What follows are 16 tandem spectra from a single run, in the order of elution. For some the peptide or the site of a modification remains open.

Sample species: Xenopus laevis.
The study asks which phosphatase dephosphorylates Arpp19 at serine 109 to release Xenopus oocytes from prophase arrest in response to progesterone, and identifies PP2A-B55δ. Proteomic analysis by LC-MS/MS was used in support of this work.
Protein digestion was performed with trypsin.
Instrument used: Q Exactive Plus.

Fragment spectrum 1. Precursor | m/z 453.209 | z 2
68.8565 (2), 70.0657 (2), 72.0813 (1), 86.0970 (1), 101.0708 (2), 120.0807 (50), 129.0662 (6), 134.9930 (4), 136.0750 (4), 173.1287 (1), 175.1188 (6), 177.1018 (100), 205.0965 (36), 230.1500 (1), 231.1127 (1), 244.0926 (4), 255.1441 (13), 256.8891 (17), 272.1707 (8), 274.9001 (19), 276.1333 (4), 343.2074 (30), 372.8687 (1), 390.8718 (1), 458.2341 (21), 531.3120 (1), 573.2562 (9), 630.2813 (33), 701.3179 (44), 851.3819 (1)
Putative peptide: no confident match

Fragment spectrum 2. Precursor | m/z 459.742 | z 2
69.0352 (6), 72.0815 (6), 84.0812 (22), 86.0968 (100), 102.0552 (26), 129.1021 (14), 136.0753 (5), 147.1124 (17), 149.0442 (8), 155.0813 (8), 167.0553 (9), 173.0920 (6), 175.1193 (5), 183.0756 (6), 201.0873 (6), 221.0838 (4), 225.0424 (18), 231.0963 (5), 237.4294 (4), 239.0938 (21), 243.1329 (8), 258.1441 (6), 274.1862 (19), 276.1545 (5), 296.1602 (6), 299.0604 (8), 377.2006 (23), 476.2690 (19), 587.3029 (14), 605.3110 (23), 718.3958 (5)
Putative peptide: EALEVTEK (almost certain)
Ion assignments:
* 147.11 = y1 +K
* 276.15 = y2 +E
* 377.20 = y3 +T
* 476.27 = y4 +V
* 605.31 = y5 +E
* 718.40 = y6 +L
* 201.09 = b2 +EA
* 129.10 = y1-H2O
* 258.14 = y2-H2O
* 587.30 = y5-H2O
* 183.08 = b2-H2O
* 296.16 = b3-H2O
* 102.06 = a1
* 173.09 = a2
* 231.10 = internal TE
* 243.13 = internal LE
* 72.08 = imm. V
* 84.08 = imm. K-NH3
* 86.10 = imm. L/I

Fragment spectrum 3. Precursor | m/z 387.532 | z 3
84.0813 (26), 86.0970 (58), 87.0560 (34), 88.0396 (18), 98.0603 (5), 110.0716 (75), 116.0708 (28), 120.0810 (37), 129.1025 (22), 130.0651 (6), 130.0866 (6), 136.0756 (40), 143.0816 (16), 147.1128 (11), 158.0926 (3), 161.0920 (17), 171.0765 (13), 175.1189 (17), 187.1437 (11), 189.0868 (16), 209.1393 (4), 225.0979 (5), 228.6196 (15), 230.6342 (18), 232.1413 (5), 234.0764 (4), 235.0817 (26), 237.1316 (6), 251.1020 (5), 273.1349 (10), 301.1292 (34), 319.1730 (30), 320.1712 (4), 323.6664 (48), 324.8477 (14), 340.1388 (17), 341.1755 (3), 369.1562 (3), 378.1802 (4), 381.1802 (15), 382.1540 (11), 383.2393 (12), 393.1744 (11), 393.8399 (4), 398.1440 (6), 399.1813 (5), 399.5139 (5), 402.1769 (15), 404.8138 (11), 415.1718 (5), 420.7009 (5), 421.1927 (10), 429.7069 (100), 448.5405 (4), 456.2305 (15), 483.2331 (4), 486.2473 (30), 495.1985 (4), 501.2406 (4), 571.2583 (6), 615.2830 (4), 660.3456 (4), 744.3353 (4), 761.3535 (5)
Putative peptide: HYTVNYHVK (more likely than not); STLPDADRER as its M+1 isotope (less likely)
Ion assignments (top candidate):
* 147.11 = y1 +K
* 383.24 = y3 +HV
* 660.35 = y5 +NY
* 301.13 = b2 +HY
* 402.18 = b3 +T
* 501.24 = b4 +V
* 615.28 = b5 +N
* 129.10 = y1-H2O
* 130.09 = y1-NH3
* 483.23 = b4-H2O
* 273.13 = a2
* 415.17 = internal NYH
* 84.08 = imm. K-NH3
* 87.06 = imm. N
* 110.07 = imm. H
* 136.08 = imm. Y

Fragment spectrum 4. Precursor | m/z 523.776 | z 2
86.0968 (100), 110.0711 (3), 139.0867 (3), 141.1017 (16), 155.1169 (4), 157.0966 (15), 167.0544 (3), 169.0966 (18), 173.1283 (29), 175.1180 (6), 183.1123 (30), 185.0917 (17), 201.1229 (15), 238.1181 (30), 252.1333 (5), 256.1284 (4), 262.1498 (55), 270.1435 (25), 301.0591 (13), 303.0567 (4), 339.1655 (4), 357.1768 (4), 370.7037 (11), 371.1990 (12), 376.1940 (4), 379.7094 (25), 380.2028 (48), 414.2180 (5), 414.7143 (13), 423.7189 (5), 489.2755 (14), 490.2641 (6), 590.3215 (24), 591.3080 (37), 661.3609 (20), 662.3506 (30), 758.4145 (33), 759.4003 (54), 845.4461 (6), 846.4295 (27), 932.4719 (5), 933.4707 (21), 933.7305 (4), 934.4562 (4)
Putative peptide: unknown

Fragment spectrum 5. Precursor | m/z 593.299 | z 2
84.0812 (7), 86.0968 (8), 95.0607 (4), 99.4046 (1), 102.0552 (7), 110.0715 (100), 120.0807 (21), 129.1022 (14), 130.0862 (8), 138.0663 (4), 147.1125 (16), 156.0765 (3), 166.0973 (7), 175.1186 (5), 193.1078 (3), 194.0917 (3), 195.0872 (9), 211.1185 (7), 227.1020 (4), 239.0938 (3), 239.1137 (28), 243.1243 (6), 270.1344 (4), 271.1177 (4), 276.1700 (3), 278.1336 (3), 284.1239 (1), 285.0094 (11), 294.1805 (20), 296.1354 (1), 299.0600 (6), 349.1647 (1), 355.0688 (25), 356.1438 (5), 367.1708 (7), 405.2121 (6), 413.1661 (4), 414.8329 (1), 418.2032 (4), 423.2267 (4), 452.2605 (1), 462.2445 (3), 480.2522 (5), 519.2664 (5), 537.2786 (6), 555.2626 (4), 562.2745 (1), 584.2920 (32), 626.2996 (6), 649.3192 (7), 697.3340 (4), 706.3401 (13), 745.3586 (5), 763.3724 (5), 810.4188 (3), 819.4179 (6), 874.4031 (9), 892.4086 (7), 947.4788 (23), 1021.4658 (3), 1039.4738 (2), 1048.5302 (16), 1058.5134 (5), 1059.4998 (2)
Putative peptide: THQIGCYVHK (about even)
Ion assignments:
* 147.11 = y1 +K
* 649.32 = y5
* 706.34 = y6 +G
* 819.42 = y7 +I
* 947.48 = y8 +Q
* 239.11 = b2 +TH
* 367.17 = b3 +Q
* 480.25 = b4 +I
* 537.28 = b5 +G
* 1039.47 = b9
* 129.10 = y1-H2O
* 130.09 = y1-NH3
* 349.16 = b3-H2O
* 462.24 = b4-H2O
* 519.27 = b5-H2O
* 1021.47 = b9-H2O
* 211.12 = a2
* 452.26 = a4
* 584.29 = precursor-H2O^2+
* 84.08 = imm. K-NH3
* 86.10 = imm. L/I
* 110.07 = imm. H

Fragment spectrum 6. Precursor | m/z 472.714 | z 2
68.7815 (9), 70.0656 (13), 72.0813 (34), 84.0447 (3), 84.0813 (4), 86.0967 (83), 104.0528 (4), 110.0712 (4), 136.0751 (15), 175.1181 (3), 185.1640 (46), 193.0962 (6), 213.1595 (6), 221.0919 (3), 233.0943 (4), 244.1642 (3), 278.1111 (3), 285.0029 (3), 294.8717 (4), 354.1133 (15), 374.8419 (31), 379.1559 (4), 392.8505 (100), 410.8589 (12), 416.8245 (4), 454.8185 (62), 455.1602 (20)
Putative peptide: YGASYGGNR (less likely)
Ion assignments:
* 175.12 = y1 +R
* 221.09 = b2 +YG
* 379.16 = b4 +AS
* 193.10 = a2
* 136.08 = imm. Y

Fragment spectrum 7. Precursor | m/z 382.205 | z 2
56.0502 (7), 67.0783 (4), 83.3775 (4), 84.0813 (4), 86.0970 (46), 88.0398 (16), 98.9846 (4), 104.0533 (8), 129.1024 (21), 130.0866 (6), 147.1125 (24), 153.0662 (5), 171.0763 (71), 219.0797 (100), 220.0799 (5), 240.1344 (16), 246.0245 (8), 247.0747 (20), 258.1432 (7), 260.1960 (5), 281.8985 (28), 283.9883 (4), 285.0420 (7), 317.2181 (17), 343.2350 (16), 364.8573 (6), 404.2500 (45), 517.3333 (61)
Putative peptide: DMLSGLK (highly likely)
Ion assignments:
* 147.11 = y1 +K
* 260.20 = y2 +L
* 317.22 = y3 +G
* 404.25 = y4 +S
* 517.33 = y5 +L
* 247.07 = b2 +DM
* 129.10 = y1-H2O
* 130.09 = y1-NH3
* 88.04 = a1
* 219.08 = a2
* 240.13 = internal LSG-H2O
* 258.14 = internal LSG
* 84.08 = imm. K-NH3
* 86.10 = imm. L/I
* 104.05 = imm. M

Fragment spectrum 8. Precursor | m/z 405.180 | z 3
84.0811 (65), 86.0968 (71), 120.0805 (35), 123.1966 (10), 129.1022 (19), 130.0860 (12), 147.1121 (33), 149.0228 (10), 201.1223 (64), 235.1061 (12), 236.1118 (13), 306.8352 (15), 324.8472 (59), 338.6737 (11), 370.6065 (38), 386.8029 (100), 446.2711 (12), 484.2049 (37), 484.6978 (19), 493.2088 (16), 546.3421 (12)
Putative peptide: none found

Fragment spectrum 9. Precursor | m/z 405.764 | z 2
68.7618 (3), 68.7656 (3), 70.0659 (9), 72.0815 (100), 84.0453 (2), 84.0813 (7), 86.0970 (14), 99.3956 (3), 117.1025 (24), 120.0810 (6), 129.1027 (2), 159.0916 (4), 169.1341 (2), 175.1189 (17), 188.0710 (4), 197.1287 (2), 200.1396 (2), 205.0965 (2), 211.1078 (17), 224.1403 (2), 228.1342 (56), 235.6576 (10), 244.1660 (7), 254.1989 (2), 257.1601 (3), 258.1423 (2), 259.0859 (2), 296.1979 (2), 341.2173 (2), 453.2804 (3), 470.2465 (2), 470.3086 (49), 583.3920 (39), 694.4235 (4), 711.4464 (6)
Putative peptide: VQLPVVR (more likely than not)
Ion assignments:
* 175.12 = y1 +R
* 470.31 = y4 +PVV
* 235.66 = y4^2+
* 583.39 = y5 +L
* 711.45 = y6 +Q
* 228.13 = b2 +VQ
* 341.22 = b3 +L
* 257.16 = y2-NH3
* 453.28 = y4-NH3
* 694.42 = y6-NH3
* 211.11 = b2-NH3
* 200.14 = a2
* 169.13 = internal PV-CO
* 197.13 = internal PV
* 296.20 = internal PVV
* 70.07 = imm. P
* 72.08 = imm. V
* 84.05 = imm. Q-NH3
* 86.10 = imm. L/I

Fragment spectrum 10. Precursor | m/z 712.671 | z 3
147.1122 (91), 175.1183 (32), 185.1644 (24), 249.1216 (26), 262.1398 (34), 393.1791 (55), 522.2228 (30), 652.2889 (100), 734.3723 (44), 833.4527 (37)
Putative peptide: KFEQDTAQSMHVLVEMDK (highly likely)
Ion assignments:
* 147.11 = y1 +K
* 262.14 = y2 +D
* 393.18 = y3 +M
* 522.22 = y4 +E
* 734.37 = y6 +LV
* 833.45 = y7 +V
* 652.29 = b11^2+

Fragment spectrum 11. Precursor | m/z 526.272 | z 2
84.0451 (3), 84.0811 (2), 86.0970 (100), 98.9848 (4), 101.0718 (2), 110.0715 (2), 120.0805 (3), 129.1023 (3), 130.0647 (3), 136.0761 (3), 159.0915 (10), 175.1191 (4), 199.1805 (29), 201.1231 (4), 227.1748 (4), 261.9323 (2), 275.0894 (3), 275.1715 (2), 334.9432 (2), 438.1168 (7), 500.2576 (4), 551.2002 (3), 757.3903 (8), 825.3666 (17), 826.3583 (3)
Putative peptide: unidentified

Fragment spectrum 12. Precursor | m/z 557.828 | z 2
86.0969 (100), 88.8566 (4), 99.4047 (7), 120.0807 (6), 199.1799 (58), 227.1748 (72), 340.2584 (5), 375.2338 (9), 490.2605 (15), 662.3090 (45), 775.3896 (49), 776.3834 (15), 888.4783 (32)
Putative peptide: LLLNATENVK (about even)
Ion assignments:
* 775.39 = y7
* 888.48 = y8 +L
* 227.17 = b2 +LL
* 340.26 = b3 +L
* 199.18 = a2
* 86.10 = imm. L/I

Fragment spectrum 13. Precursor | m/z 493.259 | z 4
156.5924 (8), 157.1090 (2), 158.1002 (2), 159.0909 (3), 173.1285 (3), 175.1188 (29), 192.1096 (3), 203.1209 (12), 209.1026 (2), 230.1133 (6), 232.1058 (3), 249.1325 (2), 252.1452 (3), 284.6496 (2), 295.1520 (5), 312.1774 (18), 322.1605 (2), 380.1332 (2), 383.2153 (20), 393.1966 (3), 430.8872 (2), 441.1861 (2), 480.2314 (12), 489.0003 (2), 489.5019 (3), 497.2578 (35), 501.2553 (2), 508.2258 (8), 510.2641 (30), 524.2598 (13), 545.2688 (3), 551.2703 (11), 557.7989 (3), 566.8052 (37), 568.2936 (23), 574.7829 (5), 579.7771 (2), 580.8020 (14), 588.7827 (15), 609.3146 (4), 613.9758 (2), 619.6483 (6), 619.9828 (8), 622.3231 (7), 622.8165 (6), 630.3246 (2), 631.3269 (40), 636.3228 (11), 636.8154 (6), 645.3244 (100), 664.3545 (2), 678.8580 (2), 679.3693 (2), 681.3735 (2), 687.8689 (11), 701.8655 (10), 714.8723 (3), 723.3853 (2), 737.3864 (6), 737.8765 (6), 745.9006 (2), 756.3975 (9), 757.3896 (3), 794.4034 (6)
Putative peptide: unknown

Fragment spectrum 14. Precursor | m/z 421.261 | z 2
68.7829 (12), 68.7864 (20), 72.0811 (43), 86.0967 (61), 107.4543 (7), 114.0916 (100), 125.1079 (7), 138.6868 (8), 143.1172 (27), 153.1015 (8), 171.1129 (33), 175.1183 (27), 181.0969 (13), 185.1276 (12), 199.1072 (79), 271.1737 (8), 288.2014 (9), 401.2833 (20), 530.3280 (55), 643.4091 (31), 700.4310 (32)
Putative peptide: none found

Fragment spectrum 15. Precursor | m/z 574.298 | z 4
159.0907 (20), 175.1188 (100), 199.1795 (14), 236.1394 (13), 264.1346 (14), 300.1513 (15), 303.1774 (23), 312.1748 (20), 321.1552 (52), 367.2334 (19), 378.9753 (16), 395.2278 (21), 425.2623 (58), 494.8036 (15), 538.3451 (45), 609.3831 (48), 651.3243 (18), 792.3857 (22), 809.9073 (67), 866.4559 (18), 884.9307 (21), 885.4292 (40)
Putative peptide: no peptide assigned

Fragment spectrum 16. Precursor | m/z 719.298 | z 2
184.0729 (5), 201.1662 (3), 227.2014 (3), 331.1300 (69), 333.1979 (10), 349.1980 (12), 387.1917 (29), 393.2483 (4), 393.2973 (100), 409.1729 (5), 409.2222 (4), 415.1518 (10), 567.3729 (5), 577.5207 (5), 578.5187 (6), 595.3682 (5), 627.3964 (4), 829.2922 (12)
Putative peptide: unidentified